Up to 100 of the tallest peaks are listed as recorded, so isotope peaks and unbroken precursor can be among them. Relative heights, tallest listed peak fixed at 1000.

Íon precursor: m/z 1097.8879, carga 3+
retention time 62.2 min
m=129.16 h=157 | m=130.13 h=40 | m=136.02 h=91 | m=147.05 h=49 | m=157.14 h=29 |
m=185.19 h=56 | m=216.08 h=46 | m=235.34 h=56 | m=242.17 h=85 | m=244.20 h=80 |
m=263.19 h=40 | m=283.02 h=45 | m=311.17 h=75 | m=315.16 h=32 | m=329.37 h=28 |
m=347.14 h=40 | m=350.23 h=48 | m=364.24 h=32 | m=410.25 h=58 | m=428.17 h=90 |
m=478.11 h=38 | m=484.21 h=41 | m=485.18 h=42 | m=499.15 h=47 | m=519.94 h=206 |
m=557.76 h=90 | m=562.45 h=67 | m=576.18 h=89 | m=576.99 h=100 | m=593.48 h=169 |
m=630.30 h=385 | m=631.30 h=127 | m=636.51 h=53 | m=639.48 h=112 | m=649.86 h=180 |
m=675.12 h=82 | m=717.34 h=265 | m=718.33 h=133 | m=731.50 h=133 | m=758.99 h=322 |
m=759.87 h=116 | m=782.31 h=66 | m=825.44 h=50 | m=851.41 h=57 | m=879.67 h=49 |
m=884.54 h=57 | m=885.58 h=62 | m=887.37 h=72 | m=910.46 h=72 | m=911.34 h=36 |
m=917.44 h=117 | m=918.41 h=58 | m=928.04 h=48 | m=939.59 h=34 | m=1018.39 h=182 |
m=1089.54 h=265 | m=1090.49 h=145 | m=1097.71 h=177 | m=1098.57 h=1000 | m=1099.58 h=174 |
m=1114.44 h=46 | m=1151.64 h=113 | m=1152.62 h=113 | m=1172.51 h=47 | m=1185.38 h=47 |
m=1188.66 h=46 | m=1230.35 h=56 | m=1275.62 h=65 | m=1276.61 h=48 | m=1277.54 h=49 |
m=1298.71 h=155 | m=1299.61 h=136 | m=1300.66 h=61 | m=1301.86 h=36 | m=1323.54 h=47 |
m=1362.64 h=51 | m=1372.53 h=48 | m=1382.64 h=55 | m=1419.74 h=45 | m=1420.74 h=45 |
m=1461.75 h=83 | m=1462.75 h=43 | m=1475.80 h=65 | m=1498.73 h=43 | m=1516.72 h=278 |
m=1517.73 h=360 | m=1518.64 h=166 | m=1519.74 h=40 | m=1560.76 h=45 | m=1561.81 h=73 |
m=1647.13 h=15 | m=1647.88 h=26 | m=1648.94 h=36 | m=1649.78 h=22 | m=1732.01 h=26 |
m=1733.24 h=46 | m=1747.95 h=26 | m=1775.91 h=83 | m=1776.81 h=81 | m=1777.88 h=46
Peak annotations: 147.05 (y(1)); 347.14 (y(3)); 630.30 (y(6)); 717.34 (y(7)); 917.44 (y(9)); 1018.39 (y(10)); 1089.54 (y(11)); 1188.66 (y(12)); 1275.62 (y(13)); 1362.64 (y(14)); 1419.74 (y(15)); 1516.72 (y(16)); 758.99 (y(16)^2); 1732.01 (y(18)); 185.19 (b(2)); 782.31 (b(7)); 910.46 (b(8)); 519.94 (b(9)^2); 1151.64 (b(10)); 1298.71 (b(11)); 649.86 (b(11)^2); 1461.75 (b(12)); 731.50 (b(12)^2); 1560.76 (b(13)); 1647.88 (b(14)); 1775.91 (b(15)); 129.16 (y(1)-18); 329.37 (y(3)-18); 1498.73 (y(16)-18); 879.67 (b(15)-18^2); 928.04 (b(16)-18^2); 157.14 (a(2)); 1747.95 (a(15)); 136.02 (immonium Y); 631.30 (y(6)+i); 718.33 (y(7)+i); 911.34 (b(8)+i); 918.41 (y(9)+i); 1090.49 (y(11)+i); 1276.61 (y(13)+i); 1299.61 (b(11)+i); 1420.74 (y(15)+i); 1462.75 (b(12)+i); 1776.81 (b(15)+i)
Candidate: IAPTRNEQQLFYVSQPGSSVATSLSPGEAEK - 99%
Calculated mass: 3290.6419 Da
Backbone bonds with an ion: 21 of 30
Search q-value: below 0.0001

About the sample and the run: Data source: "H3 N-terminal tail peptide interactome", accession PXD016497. Material from Xenopus laevis was analysed. Experimental condition: material: egg extract; extract: biotinylated H3.3 N-terminal tail peptide pull-down, streptavidin beads. Protease: trypsin. Instrument: Orbitrap Fusion (fragmentation by HCD). Low-resolution MS/MS; allow 0.5 m/z on fragment masses.